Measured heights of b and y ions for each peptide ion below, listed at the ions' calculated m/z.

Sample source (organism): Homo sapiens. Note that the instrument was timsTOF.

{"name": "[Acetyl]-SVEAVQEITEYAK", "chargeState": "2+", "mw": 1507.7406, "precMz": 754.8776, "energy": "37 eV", "data": {"229.118": [0.64, "b2"],"358.161": [0.55, "b3"],"429.198": [1.00, "b4"],"510.256": [0.58, "y4"],"528.266": [0.29, "b5"],"611.304": [0.70, "y5"],"724.388": [0.63, "y6"],"981.489": [0.52, "y8"],"1080.557": [0.13, "y9"],"1151.594": [0.14, "y10"],"1280.637": [0.36, "y11"]}}

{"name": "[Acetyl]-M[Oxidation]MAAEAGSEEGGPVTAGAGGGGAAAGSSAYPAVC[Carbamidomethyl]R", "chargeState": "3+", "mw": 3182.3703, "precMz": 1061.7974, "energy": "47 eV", "data": {"321.094": [1.00, "b2"],"392.131": [0.79, "b3"],"463.168": [0.34, "b4"],"592.211": [0.86, "b5"],"602.308": [0.64, "y5"],"663.248": [0.53, "b6"],"720.269": [0.38, "b7"],"765.371": [0.45, "y6"],"807.301": [0.37, "b8"],"923.440": [0.67, "y8"],"1067.494": [0.52, "y10"],"1124.524": [0.56, "y26^2+"],"1138.531": [0.27, "y11"],"1232.562": [0.45, "y28^2+"],"1280.605": [0.34, "y13"],"1396.631": [0.52, "y32^2+"],"1497.669": [0.40, "y34^2+"]}}

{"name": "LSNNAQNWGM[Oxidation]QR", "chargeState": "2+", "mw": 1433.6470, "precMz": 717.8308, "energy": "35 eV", "data": {"303.178": [0.27, "y2"],"429.209": [0.85, "b4"],"450.213": [0.53, "y3"],"500.246": [0.67, "b5"],"507.234": [0.86, "y4"],"628.305": [0.44, "b6"],"693.314": [1.00, "y5"],"742.348": [0.31, "b7"],"807.357": [0.61, "y6"],"928.427": [0.20, "b8"],"935.415": [0.55, "y7"],"1006.452": [0.23, "y8"],"1120.495": [0.38, "y9"],"1132.484": [0.35, "b10"],"1234.538": [0.78, "y10"]}}

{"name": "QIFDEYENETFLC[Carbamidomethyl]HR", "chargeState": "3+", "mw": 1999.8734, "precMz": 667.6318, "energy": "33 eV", "data": {"293.150": [0.50, "y4^2+"],"312.178": [0.33, "y2"],"366.684": [0.24, "y5^2+"],"389.218": [0.17, "b3"],"417.208": [0.52, "y6^2+"],"472.209": [0.73, "y3"],"481.729": [0.26, "y7^2+"],"504.245": [0.31, "b4"],"538.751": [0.36, "y8^2+"],"585.293": [0.80, "y4"],"603.272": [0.53, "y9^2+"],"633.288": [0.24, "b5"],"684.804": [0.42, "y10^2+"],"732.361": [0.63, "y5"],"749.325": [0.42, "y11^2+"],"796.351": [0.19, "b6"],"806.838": [0.39, "y12^2+"],"833.409": [1.00, "y6"],"880.373": [0.46, "y13^2+"],"925.394": [0.35, "b7"],"962.451": [0.19, "y7"],"1039.437": [0.09, "b8"],"1076.494": [0.42, "y8"],"1168.479": [0.18, "b9"],"1205.537": [0.12, "y9"],"1368.600": [0.15, "y10"],"1497.643": [0.14, "y11"]}}

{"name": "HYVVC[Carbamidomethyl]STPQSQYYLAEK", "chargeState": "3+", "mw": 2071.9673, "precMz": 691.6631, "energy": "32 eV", "data": {"250.137": [0.35, "b4^2+"],"301.130": [0.19, "b2"],"330.152": [0.29, "b5^2+"],"347.193": [0.33, "y3"],"400.198": [0.37, "b3"],"457.735": [0.15, "y7^2+"],"460.277": [0.21, "y4"],"499.266": [0.31, "b4"],"565.280": [0.18, "y9^2+"],"580.264": [0.11, "b10^2+"],"613.806": [1.00, "y10^2+"],"623.340": [0.15, "y5"],"659.297": [0.50, "b5"],"664.330": [0.30, "y11^2+"],"725.825": [0.25, "b12^2+"],"746.329": [0.41, "b6"],"786.403": [0.42, "y6"],"807.356": [0.29, "b13^2+"],"847.377": [0.16, "b7"],"914.462": [0.10, "y7"],"1001.494": [0.26, "y8"],"1072.488": [0.08, "b9"],"1129.552": [0.28, "y9"],"1159.520": [0.15, "b10"],"1226.605": [0.29, "y10"],"1327.653": [0.13, "y11"]}}

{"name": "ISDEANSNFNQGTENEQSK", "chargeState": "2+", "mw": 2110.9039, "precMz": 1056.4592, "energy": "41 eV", "data": {"516.230": [0.76, "b5"],"605.289": [0.71, "y5"],"630.273": [0.32, "b6"],"717.305": [0.45, "b7"],"734.332": [0.92, "y6"],"831.348": [0.92, "b8"],"835.379": [0.54, "y7"],"892.401": [0.46, "y8"],"978.416": [0.63, "b9"],"1020.459": [0.55, "y9"],"1134.502": [0.67, "y10"],"1281.571": [0.79, "y11"],"1378.587": [1.00, "b13"],"1596.688": [0.50, "y14"]}}

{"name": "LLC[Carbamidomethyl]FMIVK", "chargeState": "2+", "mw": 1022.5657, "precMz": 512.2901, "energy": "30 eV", "data": {"246.181": [0.57, "y2"],"359.265": [0.36, "y3"],"387.206": [0.39, "b3"],"490.306": [0.27, "y4"],"637.374": [0.72, "y5"],"665.315": [0.44, "b5"],"797.405": [1.00, "y6"],"877.467": [0.65, "b7"],"910.489": [0.75, "y7"]}}